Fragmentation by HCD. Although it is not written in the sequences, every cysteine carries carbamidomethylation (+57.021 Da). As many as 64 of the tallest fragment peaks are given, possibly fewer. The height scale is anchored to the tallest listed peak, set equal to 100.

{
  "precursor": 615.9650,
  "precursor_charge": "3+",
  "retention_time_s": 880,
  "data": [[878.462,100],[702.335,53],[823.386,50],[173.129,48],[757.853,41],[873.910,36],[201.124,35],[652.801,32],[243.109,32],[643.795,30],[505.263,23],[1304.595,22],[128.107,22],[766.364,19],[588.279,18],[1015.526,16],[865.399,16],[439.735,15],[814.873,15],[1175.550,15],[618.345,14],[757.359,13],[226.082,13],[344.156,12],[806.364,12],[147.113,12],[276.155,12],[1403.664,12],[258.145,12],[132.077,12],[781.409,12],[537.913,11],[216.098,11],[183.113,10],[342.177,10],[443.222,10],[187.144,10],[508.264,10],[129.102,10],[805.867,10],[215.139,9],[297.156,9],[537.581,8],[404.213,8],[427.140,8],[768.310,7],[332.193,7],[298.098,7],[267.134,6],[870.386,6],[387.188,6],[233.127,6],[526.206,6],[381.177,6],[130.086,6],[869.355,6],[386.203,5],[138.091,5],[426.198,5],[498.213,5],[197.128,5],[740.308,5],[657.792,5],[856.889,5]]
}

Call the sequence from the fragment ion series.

The 3+ precursor ion, m/z 615.9650, has neutral mass 1844.873 Da.

y ions, from the C-terminus, starting at water plus a proton (19.018):
y1 147.113: +128.095 = K
y2 276.155: +129.042 = E
y3 404.213: +128.058 = Q
y4 505.263: +101.050 = T
y5 618.345: +113.082 = L/I
y6 781.409: +163.064 = Y
y7 878.462: +97.053 = P
y8 1015.526: +137.064 = H
y9 1175.550: +160.024 = C(+57.02)
y10 1304.595: +129.045 = E
y11 1403.664: +99.069 = V
MH+ exceeds the last y ion by 442.22, corresponding to a stretch that the mass alone does not identify

b series, read from the N-terminus, beginning at a proton (1.007):
b2 201.124: +200.117 = tentatively L/I + S, or T + V, order unknown
b4 443.222: +242.098 = tentatively N + Q, order unknown

Reading, N- to C-terminus: <200.117><242.098>VECHPYLTQEK (unresolved stretches are given as masses). L is written for L/I.

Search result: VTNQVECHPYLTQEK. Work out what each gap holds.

- VT: calculated 200.116, observed 200.117
- NQ: calculated 242.102, observed 242.098
The peptide's calculated mass is 1844.873 Da.

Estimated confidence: very strong
Fragment assignments: 129.102: y1-H2O, 130.086: y1-NH3, 147.113: y1, 173.129: a2, 183.113: b2-H2O, 187.144: int(LT-CO), 197.128: int(LT-H2O), 201.124: b2, 215.139: int(LT), 216.098: int(TN), 243.109: int(NQ), 258.145: y2-H2O, 276.155: y2, 297.156: b3-H2O, 298.098: int(CH), 342.177: int(NQV), 344.156: int(TNQ), 386.203: y3-H2O, 387.188: y3-NH3, 404.213: y3, 426.198: b4-NH3, 427.140: int(ECH), 439.735: y7^2+, 443.222: b4, 505.263: y4, 508.264: y8^2+, 526.206: int(VECH), 588.279: y9^2+, 618.345: y5, 643.795: y10-H2O^2+, 652.801: y10^2+, 702.335: y11^2+, 757.359: y12-H2O^2+, 757.853: y12-NH3^2+, 766.364: y12^2+, 781.409: y6, 814.873: y13-NH3^2+, 823.386: y13^2+, 865.399: y14-NH3^2+, 873.910: y14^2+, 878.462: y7, 1015.526: y8, 1175.550: y9, 1304.595: y10, 1403.664: y11